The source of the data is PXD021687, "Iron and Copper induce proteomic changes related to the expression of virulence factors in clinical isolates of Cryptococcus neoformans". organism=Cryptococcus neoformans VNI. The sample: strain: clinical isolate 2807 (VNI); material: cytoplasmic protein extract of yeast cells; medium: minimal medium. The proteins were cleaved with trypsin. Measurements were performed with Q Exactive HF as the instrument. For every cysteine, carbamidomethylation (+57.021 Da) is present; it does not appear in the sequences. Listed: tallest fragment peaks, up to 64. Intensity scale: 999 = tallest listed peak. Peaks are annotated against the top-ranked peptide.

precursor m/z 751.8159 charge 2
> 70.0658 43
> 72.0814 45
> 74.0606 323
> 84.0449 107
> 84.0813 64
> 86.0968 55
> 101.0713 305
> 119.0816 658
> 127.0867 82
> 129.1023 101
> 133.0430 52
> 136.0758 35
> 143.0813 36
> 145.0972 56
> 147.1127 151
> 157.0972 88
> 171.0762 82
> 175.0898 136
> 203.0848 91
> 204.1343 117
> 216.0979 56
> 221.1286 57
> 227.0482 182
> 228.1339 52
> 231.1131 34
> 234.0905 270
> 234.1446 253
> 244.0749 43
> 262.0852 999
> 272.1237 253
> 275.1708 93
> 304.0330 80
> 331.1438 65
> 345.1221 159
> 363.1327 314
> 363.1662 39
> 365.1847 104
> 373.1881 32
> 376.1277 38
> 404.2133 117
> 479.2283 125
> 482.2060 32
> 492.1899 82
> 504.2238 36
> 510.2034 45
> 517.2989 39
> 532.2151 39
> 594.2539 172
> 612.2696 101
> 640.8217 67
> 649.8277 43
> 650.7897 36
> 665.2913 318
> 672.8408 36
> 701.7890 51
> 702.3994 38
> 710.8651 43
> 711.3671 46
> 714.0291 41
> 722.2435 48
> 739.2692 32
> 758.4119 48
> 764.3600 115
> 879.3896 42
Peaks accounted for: {"72.08": "imm(V)", "74.06": "a1", "84.08": "imm(K-NH3)", "129.10": "y1-H2O", "133.04": "imm(C(cam))", "147.11": "y1", "234.09": "a2", "234.14": "y2", "244.07": "b2-H2O", "262.09": "b2", "345.12": "b3-H2O", "363.13": "b3", "363.17": "int(TFN)", "365.18": "y3", "479.23": "y4", "482.21": "a4", "492.19": "b4-H2O", "510.20": "b4", "594.25": "y5", "612.27": "y11-H2O²⁺", "665.29": "y6", "722.24": "b6-NH3", "739.27": "b6", "764.36": "y7", "879.39": "y8"}
Best hit: TCTFNDVADNMSK, confident
PTMs: only the fixed ones | Molecular formula: C60H95N17O24S2 | Calculated monoisotopic mass: 1501.6177 Da | Share of listed intensity explained: 53% | Cleavages seen: 11 of 12 | Species: Cryptococcus neoformans | Neutral mass: 1501.617 Da | Stretches of unproven order: T1-C2